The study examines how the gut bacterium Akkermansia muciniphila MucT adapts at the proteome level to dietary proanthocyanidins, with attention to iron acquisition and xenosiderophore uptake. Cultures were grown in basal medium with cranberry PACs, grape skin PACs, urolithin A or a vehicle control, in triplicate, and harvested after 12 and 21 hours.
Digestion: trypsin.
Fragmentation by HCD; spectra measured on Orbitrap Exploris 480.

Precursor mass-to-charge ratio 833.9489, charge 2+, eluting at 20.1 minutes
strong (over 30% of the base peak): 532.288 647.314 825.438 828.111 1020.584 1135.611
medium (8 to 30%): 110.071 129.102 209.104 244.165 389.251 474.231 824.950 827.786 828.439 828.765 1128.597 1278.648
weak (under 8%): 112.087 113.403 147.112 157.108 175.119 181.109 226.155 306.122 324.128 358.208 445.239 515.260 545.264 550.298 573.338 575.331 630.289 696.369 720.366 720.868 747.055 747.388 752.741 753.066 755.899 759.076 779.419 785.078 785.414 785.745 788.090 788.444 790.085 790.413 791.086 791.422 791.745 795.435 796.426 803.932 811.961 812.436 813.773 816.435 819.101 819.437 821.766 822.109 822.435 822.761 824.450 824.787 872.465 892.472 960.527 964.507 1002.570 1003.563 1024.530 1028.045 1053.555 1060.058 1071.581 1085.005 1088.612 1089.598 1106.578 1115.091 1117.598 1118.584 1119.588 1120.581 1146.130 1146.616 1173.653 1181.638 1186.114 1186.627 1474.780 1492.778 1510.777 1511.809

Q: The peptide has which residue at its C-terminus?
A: Arginine, i.e. R.

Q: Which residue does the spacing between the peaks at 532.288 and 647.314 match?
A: gap=115.026; residue=aspartate (D); residue mass=115.027

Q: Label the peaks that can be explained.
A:
175.12: y1 +R
389.25: y3 +LT
795.44: y6 +KYD
1020.58: y8 +PK
1135.61: y9 +D
1510.78: y12 +LFD
755.90: y12++
532.29: b4
647.31: b5 +D
872.47: b7 +PK
1278.65: b10 +KYD
696.37: b11++ +L
1492.78: b12 +T
157.11: y1-H2O
1002.57: y8-H2O
1003.56: y8-NH3
1117.60: y9-H2O
1118.58: y9-NH3
747.39: y12-NH3++
515.26: b4-NH3
630.29: b5-NH3
1474.78: b12-H2O
824.95: parent-H2O++
825.44: parent-NH3++
226.16: internal PK
112.09: Imm-R-NH3

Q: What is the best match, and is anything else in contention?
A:
#1 RLFDDPKKYDLTR, probability 99%

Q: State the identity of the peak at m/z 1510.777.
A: The peak at m/z 1510.777 is the ion y12, which here means the last 12 residues (LFDDPKKYDLTR), charge 1+.

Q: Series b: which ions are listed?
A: b4, b5, b7, b10, b11 and b12.

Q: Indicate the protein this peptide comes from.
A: DNA-directed RNA polymerase subunit beta (rpoB, B2UQY2), residues 319 to 331.